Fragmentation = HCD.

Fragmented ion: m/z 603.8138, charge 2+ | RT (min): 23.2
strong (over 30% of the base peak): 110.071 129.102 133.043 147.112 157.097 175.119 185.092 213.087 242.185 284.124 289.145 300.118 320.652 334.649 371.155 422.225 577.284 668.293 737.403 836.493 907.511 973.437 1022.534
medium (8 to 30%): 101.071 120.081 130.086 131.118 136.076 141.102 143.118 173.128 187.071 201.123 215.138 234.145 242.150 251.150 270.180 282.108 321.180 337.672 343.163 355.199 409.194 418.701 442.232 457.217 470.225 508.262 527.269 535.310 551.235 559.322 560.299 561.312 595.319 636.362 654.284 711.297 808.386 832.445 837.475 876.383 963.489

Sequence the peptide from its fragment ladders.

Charge 2+ and m/z 603.8138 put the neutral mass of the precursor at 1205.613 Da.

y ladder, read from the C-terminal end, beginning with water plus a proton (19.018):
y1 147.112: +128.094 = K
y2 234.145: +87.033 = S
y3 321.180: +87.035 = S
y4 422.225: +101.045 = T
y5 535.310: +113.085 = L/I
y6 636.362: +101.052 = T
y7 737.403: +101.041 = T
y9 907.511: +170.108 = perhaps A + V, or G + L/I (order unknown)
y10 1022.534: +115.023 = D
Between the last y ion and the whole peptide (MH+): 184.09 = perhaps P + S (order unknown)

Start at 1.007 (a proton) and follow the b series from the N-terminus:
b2 185.092: +184.085 = perhaps P + S (order unknown)
b3 300.118: +115.026 = D
b4 371.155: +71.037 = A
b5 470.225: +99.070 = V

So far the sequence reads {184.085}DAVTTLTSSK, with masses in place of the unread parts. Read L as L or I.

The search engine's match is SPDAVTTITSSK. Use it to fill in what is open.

SP weighs 184.085, for the gap of 184.085.
The whole peptide comes to 1205.614 Da, against 1205.613 measured.

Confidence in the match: near certain
Assigned peaks: y7 737.40 | a2 157.10 | b3 300.12 | y1-18 129.10 | b4 371.16 | b2 185.09 | y4 422.23 | y1 147.11 | y10 1022.53 | int(PDA) 284.12 | y9 907.51 | y11^2 560.30 | y3 321.18 | y6 636.36 | a5 442.23 | b3-18 282.11 | y2 234.15 | b5 470.23 | y5 535.31 | a4 343.16 | y1-17 130.09